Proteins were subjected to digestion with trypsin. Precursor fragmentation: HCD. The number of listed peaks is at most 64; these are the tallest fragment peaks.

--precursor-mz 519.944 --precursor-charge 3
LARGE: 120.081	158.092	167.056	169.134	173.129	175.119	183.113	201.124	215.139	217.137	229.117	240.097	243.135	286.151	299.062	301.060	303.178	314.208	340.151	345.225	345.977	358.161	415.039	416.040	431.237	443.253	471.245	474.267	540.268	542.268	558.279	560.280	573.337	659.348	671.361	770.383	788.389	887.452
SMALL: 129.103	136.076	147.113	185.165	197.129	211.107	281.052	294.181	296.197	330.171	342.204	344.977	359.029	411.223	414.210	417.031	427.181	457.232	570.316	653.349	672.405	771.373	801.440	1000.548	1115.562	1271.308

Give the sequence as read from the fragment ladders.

Precursor record: m/z 519.944 | charge 3+ | neutral mass 1556.810 Da.

The y ions, taken from the C-terminus, build up from water plus a proton (19.018):
y1 175.119: +156.101 = R
y2 303.178: +128.059 = Q
y3 431.237: +128.059 = Q
y4 560.280: +129.043 = E
y5 659.348: +99.068 = V
y6 788.389: +129.041 = E
y7 887.452: +99.063 = V
y8 1000.548: +113.096 = L/I
y9 1115.562: +115.014 = D
MH+ exceeds the last y ion by 442.26, corresponding to residues not identified by this step

Reading from the N-terminal end, the b series starts at a proton (1.007):
b2 201.124: +200.117 = perhaps L/I + S, or T + V (order unknown)
b3 314.208: +113.084 = L/I
b4 443.253: +129.045 = E
b5 558.279: +115.026 = D
b6 671.361: +113.082 = L/I

Together the steps give [200.117]LEDLVEVEQQR, with each open stretch written as its mass. Each L may be isoleucine.

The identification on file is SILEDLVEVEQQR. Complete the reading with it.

SI accounts for the 200.117 gap (calc. 200.116).
Peptide mass: 1556.805 Da (calculated).

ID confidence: 0.99
Assignments: y1-NH3+ (158.092); a2+ (173.129); y1+ (175.119); b2-H2O+ (183.113); b2+ (201.124); int(LE-CO) (215.139); int(DL) (229.117); int(LE) (243.135); y2-NH3+ (286.151); b3-H2O+ (296.197); y2+ (303.178); b3+ (314.208); int(LED-H2O) (340.151); int(LVE) (342.204); int(LED) (358.161); y3-NH3+ (414.210); y3+ (431.237); b4+ (443.253); int(EDLV) (457.232); int(ILED) (471.245); b5-H2O+ (540.268); y4-H2O+ (542.268); b5+ (558.279); y4+ (560.280); b6-H2O+ (653.349); y5+ (659.348); b6+ (671.361); y6-H2O+ (770.383); y6+ (788.389); y7+ (887.452); y8+ (1000.548); y9+ (1115.562)
Another precursor seems to contribute: NAQEELAEVVEGLR, 3+, precursor 519.60. Ions: y3+ (345.225); y4+ (474.267); y5+ (573.337); y6+ (672.405)